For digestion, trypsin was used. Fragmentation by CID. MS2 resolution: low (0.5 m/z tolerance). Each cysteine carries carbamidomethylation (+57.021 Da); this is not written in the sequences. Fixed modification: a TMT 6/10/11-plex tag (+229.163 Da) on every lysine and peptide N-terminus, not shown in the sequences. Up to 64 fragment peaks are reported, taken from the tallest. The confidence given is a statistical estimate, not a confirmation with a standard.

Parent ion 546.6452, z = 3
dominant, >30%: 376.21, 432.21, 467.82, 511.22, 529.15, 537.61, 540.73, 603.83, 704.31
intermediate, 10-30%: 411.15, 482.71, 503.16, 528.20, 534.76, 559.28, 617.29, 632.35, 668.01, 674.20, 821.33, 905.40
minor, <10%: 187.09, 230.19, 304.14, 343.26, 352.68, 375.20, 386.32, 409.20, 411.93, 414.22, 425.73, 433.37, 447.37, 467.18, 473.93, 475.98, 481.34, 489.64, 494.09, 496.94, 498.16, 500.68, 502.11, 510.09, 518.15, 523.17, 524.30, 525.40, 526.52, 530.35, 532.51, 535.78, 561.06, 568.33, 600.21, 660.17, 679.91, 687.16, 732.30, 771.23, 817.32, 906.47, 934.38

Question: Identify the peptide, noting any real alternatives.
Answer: AIFIFLSNAGAER - 0.99

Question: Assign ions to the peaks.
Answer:
304.14,y_2
352.68,y_7++
375.20,y_3
386.32,a_2
409.20,y_8++
414.22,b_2
432.21,y_4
433.37,y_4 iso1
467.82,b_6++
482.71,y_9++
503.16,y_5
511.22,b_7++
540.73,precursor-H2O+++
559.28,b_8-H2O++
568.33,b_8++
600.21,y_6-NH3
603.83,b_9++
617.29,y_6
632.35,b_10++
668.01,b_11++
704.31,y_7
817.32,y_8
821.33,b_5

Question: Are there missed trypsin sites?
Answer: None.